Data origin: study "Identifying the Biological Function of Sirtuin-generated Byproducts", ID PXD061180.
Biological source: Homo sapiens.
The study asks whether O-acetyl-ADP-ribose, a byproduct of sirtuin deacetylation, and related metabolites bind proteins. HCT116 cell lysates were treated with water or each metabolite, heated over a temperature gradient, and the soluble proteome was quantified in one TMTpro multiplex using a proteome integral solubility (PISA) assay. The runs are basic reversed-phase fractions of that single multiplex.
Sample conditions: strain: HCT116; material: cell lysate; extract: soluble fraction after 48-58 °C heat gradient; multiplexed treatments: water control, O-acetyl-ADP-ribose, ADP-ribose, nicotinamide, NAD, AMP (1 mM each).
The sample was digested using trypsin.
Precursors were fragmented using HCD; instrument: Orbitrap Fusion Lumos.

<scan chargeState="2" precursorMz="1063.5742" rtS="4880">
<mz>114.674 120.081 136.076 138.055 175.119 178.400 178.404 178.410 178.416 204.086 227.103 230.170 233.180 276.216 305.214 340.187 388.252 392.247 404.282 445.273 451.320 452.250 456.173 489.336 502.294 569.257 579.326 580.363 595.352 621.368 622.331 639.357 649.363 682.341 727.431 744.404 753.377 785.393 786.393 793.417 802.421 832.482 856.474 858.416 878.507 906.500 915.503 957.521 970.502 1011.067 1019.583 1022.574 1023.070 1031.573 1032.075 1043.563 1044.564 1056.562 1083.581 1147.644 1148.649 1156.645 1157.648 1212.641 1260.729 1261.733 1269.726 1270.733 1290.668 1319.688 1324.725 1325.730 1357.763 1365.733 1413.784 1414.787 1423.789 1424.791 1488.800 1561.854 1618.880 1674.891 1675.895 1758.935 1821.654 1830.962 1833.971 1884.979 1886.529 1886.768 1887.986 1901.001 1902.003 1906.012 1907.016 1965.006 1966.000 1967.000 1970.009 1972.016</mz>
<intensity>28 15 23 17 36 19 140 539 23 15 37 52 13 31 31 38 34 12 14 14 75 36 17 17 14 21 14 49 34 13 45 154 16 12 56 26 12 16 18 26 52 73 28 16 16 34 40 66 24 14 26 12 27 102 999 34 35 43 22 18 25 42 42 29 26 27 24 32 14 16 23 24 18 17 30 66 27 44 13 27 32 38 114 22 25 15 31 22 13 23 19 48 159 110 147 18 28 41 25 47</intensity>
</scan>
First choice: [+304.2071]-M[+15.9949]GGFGSIIQLYPGGGPVR
Confidence: 0.90
Monoisotopic mass: 2125.1315 Da
Matched intensity: 24%
Bonds covered: 9 of 17
Neutral mass: 2125.134 Da
Order not fixed by the main ion series: G2-F4, G5-S6, P12-V17
Fragment annotation: immonium F 120.081, immonium Y 136.076, y1 175.119, tag ion 305.214, b2-CH4SO 445.273, b1 452.250, b3-CH4SO 502.294, y7-NH3 622.331, y7 639.357, b4-CH4SO 649.363, y8-NH3 785.393, b6-CH4SO 793.417, y8 802.421, b7-CH4SO 906.500, y9 915.503, b7 970.502, b8-CH4SO 1019.583, parent-CH4SO++ 1031.573, y10 1043.563, y10 13C 1044.564, b8 1083.581, b9-CH4SO 1147.644, b9-CH4SO 13C 1148.649, y11 1156.645, y11 13C 1157.648, b10-CH4SO 1260.729, b10-CH4SO 13C 1261.733, y12 1269.726, y12 13C 1270.733, b10 1324.725, b10 13C 1325.730, y14 1413.784, b11-CH4SO 1423.789, b11-CH4SO 13C 1424.791, y17 1674.891